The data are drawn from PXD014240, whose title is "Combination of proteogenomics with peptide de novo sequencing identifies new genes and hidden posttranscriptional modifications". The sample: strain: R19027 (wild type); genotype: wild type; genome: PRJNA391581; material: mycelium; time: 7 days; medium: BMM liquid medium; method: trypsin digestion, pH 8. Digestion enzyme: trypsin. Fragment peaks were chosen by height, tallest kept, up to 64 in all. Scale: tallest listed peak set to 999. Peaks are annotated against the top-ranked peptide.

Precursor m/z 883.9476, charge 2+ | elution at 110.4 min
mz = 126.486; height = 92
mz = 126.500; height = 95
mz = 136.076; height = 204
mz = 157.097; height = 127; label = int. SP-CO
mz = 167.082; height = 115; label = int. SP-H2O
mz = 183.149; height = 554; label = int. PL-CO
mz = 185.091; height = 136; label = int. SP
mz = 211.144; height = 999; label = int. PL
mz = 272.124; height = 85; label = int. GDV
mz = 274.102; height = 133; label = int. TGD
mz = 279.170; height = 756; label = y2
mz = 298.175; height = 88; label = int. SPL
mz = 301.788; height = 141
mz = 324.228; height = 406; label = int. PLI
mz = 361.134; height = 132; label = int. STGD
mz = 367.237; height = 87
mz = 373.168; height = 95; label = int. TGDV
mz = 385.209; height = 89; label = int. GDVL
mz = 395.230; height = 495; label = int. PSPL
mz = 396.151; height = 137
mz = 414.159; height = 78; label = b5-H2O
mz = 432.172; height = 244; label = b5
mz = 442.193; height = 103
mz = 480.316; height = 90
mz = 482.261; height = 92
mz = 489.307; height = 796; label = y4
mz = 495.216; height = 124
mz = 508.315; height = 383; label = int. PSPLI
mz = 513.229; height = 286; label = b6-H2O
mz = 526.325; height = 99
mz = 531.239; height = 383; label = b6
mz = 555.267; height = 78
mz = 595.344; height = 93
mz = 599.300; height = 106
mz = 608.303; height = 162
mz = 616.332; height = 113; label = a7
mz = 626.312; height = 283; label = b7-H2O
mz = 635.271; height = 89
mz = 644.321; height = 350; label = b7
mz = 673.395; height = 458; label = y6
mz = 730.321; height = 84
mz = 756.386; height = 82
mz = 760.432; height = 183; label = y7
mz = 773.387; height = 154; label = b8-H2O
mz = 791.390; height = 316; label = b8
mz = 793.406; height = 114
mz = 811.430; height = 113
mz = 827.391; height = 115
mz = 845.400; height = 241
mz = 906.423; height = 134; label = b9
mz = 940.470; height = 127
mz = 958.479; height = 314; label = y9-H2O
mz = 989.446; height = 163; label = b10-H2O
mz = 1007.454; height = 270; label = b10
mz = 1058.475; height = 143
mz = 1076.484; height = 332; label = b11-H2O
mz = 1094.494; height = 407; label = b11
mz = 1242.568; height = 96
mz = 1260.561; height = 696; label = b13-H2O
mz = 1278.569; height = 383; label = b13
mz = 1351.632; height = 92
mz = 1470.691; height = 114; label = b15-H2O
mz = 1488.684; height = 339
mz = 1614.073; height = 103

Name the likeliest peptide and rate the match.
#1 ASTGDVLFDTSPSPLIF | confident

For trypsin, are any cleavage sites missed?
Missed cleavages: none.

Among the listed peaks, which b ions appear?
b5, b6, b7, b8, b9, b10, b11 and b13.

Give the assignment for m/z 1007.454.
m/z 1007.454 = b10; the first 10 residues (ASTGDVLFDT), charge 1+.

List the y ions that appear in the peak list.
y2, y4, y6 and y7.